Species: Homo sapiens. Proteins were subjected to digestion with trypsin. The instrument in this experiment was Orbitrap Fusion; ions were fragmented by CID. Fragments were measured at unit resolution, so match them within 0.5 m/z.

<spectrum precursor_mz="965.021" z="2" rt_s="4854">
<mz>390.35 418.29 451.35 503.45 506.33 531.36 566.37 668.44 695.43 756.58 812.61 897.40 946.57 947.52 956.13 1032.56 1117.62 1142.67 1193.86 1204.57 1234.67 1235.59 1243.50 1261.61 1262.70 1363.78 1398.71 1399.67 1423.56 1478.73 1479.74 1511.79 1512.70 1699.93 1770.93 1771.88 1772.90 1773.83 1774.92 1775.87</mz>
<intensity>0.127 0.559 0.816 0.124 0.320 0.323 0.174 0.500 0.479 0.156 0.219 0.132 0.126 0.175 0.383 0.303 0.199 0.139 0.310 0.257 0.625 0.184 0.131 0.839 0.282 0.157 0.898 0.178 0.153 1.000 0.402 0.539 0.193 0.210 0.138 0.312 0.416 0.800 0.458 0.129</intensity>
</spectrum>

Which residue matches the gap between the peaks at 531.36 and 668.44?
The separation is 137.08, consistent with histidine (H) at residue mass 137.06.

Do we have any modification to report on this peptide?
Yes: a TMTpro tag on the N-terminus and a TMTpro tag on K12.

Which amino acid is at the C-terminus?
Lysine [K].

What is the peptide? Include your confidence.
{"[TMTpro]-IIHGSGYSDEDK[TMTpro]": "very high"}

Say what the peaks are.
390.35	a1
418.29	b1
451.35	y1
503.45	a2
531.36	b2
566.37	y2
668.44	b3
695.43	y3
756.58	y11++
812.61	b5
897.40	y5
956.13	parent-H2O++
1032.56	b7
1117.62	y7
1204.57	y8
1234.67	b9
1235.59	b9 13C
1243.50	y9-H2O
1261.61	y9
1262.70	y9 13C
1363.78	b10
1398.71	y10
1399.67	y10 13C
1478.73	b11
1479.74	b11 13C
1511.79	y11
1512.70	y11 13C

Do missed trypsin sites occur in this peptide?
Missed sites: 0.